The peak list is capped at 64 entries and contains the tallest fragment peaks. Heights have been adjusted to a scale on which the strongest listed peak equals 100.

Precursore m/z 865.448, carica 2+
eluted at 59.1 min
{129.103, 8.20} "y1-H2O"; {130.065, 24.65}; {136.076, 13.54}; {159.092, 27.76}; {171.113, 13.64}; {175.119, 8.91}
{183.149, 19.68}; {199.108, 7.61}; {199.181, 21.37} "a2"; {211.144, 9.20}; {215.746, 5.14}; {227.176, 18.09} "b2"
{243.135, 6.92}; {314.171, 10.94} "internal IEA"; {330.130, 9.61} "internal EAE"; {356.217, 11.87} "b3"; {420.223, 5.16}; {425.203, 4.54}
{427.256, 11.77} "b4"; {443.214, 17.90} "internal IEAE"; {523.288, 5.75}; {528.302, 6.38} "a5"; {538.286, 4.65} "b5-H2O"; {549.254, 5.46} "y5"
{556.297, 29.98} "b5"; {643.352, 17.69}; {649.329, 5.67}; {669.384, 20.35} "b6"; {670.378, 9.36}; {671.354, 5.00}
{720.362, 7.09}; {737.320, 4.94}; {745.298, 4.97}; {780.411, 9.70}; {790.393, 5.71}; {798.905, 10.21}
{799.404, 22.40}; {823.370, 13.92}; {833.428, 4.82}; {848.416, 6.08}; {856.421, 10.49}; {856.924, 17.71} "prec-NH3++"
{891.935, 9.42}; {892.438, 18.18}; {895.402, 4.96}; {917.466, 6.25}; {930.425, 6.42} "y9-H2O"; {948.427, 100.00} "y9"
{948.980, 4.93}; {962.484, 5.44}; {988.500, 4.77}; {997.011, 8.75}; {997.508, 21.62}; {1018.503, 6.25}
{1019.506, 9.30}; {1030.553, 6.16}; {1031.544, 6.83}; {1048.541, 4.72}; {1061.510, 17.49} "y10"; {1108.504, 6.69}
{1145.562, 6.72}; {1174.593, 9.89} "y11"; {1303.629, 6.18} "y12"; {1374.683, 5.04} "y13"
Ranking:
  IIEAELIPNSTSEEGK - confident, 99%
Chemical formula: C74H124N18O29
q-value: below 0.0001
Source protein: 14-3-3-like protein (1433:1, D7FN58)
Position in protein: 100-115
Observed mass: 1728.881 Da
Another precursor seems to contribute: TPPAGVFYQGWSATPIANGSLGHDIHHPRGDAK (4+), giving b2 199.108, b6 523.288, y6 643.352, y7 780.411, y8 917.466, b10 1018.503, y9 1030.553

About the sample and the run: The sample was prepared from Ectocarpus siliculosus. Conditions of this sample: strain: Ec32; material: histones from isolated nuclei; extract: acid-extracted histones, SDS-PAGE gel band, protease digest. The proteins were cleaved with trypsin. Precursors were fragmented using HCD; instrument: Q Exactive HF-X.